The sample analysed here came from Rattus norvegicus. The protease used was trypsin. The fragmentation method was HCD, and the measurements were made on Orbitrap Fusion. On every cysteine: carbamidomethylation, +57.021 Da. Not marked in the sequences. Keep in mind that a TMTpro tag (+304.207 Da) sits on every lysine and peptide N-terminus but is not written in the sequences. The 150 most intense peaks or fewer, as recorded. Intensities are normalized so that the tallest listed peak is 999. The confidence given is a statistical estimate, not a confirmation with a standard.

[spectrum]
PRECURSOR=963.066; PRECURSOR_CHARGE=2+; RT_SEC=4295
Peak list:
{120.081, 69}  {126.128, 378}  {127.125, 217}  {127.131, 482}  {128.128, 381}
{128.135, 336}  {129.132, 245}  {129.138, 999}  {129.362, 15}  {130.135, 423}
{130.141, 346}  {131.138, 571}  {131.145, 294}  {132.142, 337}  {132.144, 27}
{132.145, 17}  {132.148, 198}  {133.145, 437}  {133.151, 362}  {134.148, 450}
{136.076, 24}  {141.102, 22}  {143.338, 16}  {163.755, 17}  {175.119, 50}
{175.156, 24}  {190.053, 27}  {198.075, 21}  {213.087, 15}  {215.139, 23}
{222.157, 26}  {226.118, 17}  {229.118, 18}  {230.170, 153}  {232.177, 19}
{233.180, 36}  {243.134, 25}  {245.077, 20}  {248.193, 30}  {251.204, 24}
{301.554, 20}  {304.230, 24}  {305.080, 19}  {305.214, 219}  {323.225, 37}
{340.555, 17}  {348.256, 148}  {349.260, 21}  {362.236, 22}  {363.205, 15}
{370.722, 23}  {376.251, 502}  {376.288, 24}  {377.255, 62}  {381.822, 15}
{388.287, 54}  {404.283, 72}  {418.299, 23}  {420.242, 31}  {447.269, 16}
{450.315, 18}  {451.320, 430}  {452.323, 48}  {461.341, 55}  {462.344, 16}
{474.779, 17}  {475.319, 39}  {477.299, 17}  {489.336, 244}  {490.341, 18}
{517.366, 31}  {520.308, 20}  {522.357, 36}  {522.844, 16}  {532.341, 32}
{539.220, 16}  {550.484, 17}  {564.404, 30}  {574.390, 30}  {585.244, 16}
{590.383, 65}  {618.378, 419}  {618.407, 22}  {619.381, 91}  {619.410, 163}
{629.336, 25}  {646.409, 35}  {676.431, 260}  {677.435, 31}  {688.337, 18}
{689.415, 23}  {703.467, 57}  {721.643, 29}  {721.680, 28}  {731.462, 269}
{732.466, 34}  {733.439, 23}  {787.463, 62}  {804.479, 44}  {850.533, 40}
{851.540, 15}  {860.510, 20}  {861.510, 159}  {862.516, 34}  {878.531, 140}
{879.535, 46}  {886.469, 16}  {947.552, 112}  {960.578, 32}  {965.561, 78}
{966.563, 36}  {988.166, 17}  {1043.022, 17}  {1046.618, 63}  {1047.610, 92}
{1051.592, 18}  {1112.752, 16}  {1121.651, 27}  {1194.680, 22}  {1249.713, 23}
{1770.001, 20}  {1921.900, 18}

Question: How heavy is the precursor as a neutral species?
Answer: The value is 1924.117 Da, the product of (m/z − 1.00728) and 2.

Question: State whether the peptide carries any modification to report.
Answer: No, none.

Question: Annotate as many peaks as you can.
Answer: 120.081 Imm-F, 126.128 tag reporter, 127.125 tag reporter, 127.131 tag reporter, 128.128 tag reporter, 128.135 tag reporter, 129.132 tag reporter, 129.138 tag reporter, 130.135 tag reporter, 130.141 tag reporter, 131.138 tag reporter, 131.145 tag reporter, 132.142 tag reporter, 132.144 tag reporter, 132.145 tag reporter, 132.148 tag reporter, 133.145 tag reporter, 133.151 tag reporter, 134.148 tag reporter, 215.139 int IE-CO, 226.118 int GPA, 243.134 int IE, 305.214 whole tag, 348.256 a1+, 349.260 a1+ iso1, 376.251 b1+, 377.255 b1+ iso1, 451.320 y1+, 452.323 y1+ iso1, 461.341 a2+, 462.344 a2+ iso1, 489.336 b2+, 490.341 b2+ iso1, 522.357 y2+, 590.383 a3+, 618.378 b3+, 619.381 b3+ iso1, 619.410 y3+, 676.431 y4+, 677.435 y4+ iso1, 703.467 a4+, 731.462 b4+, 732.466 b4+ iso1, 787.463 y5-NH3+, 850.533 a5+, 851.540 a5+ iso1, 861.510 y6+, 862.516 y6+ iso1, 878.531 b5+, 879.535 b5+ iso1, 947.552 b6-H2O+, 960.578 y7+, 965.561 b6+, 966.563 b6+ iso1, 1046.618 b7-H2O+, 1047.610 y8+, 1121.651 b8+, 1194.680 y9+, 1249.713 b9+

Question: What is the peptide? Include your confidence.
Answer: AIELFSVGQGPAK
Reliability: 99%
Runners-up: none

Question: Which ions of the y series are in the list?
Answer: y1, y2, y3, y4, y6, y7, y8 and y9.

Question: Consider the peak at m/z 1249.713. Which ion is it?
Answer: m/z 1249.713 is b9+: the first 9 residues (AIELFSVGQ), charge 1+.